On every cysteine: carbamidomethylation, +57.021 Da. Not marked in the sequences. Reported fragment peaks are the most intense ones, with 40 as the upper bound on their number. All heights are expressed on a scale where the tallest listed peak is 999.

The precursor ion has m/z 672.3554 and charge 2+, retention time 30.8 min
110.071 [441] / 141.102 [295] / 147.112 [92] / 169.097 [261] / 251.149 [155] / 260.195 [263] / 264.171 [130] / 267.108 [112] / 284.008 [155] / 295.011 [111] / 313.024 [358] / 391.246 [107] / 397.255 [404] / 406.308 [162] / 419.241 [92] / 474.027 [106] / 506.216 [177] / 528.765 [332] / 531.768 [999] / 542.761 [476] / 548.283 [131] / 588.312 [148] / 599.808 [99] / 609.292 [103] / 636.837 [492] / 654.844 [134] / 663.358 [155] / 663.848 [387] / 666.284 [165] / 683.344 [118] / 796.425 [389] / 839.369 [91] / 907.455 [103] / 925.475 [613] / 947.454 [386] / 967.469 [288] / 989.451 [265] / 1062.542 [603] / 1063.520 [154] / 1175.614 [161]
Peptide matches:
1. APLHEINGDHLK, probability 0.99
Elemental formula: C59H94N18O18
Error: -2.3 ppm
Cleavages seen: 9 of 11
Observed mass: 1342.696 Da
Order not fixed by the main ion series: N7-D9
Labelled peaks: y1 at 147.11 | y2 at 260.20 | y3 at 397.26 | y6 at 683.34 | y7 at 796.43 | y8 at 925.48 | y9 at 1062.54 | y9++ at 531.77 | y10 at 1175.61 | y10++ at 588.31 | y11++ at 636.84 | b2 at 169.10 | b4 at 419.24 | b5 at 548.28 | b9 at 947.45 | b10++ at 542.76 | y8-H2O at 907.46 | b3-H2O at 264.17 | a2 at 141.10 | a4 at 391.25 | parent-H2O++ at 663.36 | parent-NH3++ at 663.85 | int LH at 251.15 | int HE at 267.11 | imm(H) at 110.07

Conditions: Sample source (organism): Homo sapiens. Precursors were fragmented using HCD.